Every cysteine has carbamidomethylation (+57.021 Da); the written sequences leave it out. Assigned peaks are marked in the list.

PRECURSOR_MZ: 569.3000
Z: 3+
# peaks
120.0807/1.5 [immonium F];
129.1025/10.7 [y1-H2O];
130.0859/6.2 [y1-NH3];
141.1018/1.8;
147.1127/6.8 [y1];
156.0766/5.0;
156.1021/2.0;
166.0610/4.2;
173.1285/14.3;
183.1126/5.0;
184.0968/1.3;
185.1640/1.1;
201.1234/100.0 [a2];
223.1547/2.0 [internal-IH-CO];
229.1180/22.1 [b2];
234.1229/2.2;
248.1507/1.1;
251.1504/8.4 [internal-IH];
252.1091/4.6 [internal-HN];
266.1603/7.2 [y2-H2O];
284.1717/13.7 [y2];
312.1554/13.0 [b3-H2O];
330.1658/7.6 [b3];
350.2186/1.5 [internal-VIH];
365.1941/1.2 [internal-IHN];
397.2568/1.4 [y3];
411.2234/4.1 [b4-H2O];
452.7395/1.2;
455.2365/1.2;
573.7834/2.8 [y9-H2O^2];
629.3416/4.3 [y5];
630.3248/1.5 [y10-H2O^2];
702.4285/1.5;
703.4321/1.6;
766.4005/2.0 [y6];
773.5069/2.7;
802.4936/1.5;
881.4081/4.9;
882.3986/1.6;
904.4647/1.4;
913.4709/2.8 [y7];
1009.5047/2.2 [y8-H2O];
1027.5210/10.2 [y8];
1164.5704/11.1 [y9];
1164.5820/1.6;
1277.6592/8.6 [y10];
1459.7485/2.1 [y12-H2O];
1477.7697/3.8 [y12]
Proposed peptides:
1. DLTVIHNFHTMIHK, 0.99
Modifications: none
Molecular formula: C77H120N22O20S
Mass error: +0.7 ppm
Source protein: Uncharacterized protein (NVIE_012190, A0A060HQL6)
Neutral mass: 1704.878 Da
Stretches of unproven order: D1-L2, T10-M11

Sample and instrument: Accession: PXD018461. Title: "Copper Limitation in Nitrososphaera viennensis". organism=Nitrososphaera viennensis EN76. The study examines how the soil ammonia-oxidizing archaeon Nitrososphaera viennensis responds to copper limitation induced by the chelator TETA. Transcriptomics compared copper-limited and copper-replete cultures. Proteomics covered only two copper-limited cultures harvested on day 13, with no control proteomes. Experimental condition: strain: EN76; material: cells; treatment: copper limitation (TETA chelator); time: 13 days; extract: TRIzol protein extract. The digestion used trypsin. Run on Q Exactive Plus. Fragment m/z values are singly charged equivalents where a charge could be assigned, and as recorded otherwise.